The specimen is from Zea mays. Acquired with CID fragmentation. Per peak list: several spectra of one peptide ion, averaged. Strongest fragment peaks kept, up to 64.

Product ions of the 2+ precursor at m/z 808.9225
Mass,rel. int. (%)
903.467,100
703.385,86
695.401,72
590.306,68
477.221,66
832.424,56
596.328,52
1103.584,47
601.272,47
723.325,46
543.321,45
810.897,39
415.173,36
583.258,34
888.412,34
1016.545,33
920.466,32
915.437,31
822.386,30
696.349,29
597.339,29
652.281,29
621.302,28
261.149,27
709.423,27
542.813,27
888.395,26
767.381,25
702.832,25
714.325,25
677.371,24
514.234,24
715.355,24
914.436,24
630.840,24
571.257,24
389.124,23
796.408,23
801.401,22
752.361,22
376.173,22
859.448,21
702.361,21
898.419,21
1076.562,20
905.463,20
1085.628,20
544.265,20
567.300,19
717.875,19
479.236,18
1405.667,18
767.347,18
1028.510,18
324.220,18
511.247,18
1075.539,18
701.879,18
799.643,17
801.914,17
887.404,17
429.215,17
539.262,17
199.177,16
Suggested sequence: VLGDESIAELLTN[Deamidated]NK
Posterior probability: 0.75
Competing matches: VLGDESIAELLTNN[Deamidated]K (confidence 0.20)
The doubt is over which residue is modified.
Fragment matches for the first candidate: y2 (261.149), y3 (376.173), internal-GDES (389.124), internal-LGDE (415.173), y4 (477.221), b5 (514.234), b6-18 (583.258), y5 (590.306), b6 (601.272), b7-18 (696.349), y13^2 (702.832), y6 (703.385), b8-18 (767.381), y7 (832.424), y8 (903.467), b9 (914.436), y9 (1016.545), y10 (1103.584)